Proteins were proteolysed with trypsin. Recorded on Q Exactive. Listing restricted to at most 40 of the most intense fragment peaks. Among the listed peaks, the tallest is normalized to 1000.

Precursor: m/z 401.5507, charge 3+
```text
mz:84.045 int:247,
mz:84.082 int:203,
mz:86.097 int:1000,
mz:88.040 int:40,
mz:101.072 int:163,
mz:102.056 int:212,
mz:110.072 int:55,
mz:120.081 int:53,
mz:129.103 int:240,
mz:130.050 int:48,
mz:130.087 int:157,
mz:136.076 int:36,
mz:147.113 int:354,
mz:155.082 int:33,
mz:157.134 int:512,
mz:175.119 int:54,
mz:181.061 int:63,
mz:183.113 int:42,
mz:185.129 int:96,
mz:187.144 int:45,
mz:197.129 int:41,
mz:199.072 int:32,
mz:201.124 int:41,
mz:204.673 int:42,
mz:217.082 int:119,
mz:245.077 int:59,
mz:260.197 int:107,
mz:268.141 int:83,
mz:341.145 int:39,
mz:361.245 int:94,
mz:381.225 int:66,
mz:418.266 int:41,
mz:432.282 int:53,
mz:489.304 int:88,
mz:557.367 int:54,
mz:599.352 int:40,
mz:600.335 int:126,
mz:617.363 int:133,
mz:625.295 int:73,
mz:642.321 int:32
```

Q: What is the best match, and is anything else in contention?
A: QRLEDEATIK, probability 99%

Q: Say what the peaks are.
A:
147.113	y1 +K
260.197	y2 +I
361.245	y3 +T
432.282	y4 +A
642.321	b5
129.103	y1-H2O
130.087	y1-NH3
268.141	b2-NH3
381.225	b3-NH3
625.295	b5-NH3
101.072	a1
217.082	int(ED-CO)
245.077	int(ED)
84.045	imm. E-H2O
84.082	imm. K-NH3
86.097	imm. L/I
88.040	imm. D
102.056	imm. E

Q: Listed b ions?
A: b5.

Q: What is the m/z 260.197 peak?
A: The ion at m/z 260.197 is y2, corresponding to the last 2 residues (IK), charge 1+.

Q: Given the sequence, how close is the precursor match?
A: Since the calculated m/z is 401.5507, the error works out to 0.0 ppm.

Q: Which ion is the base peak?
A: m/z 86.097 = imm. L/I; the immonium ion of leucine or isoleucine.